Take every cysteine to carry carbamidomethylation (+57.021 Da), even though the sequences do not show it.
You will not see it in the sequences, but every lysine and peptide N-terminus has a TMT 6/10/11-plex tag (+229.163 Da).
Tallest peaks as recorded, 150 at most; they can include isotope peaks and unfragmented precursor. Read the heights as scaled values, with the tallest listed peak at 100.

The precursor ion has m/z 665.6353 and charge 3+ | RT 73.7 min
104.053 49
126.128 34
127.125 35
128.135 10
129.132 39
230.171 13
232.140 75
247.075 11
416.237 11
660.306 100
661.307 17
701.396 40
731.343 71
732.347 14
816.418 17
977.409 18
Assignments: y2 +GR (232.140); y7 (701.396); y8 +D (816.418); b2 +DA (416.237); b4 +ED (660.306); b5 +A (731.343); b7 +MD (977.409); internal MD (247.075); imm(M) (104.053); tag ion (230.171); tag reporter (126.128); tag reporter (127.125); tag reporter (128.135); tag reporter (129.132); b4 iso1 (661.307); b5 iso1 (732.347)
Interpretation: DAEDAMDAMDGALLDGR
Reliability: weak
Could also be: DAEDAMDAMDGAILDGR, weak
I/L variants: identical fragment masses.

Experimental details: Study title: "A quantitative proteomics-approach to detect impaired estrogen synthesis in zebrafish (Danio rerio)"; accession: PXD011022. The specimen is from Danio rerio. Conditions of this sample: material: testis; time: 21 days exposure. The protein sample was treated with trypsin for digestion. Note that the instrument was Q Exactive.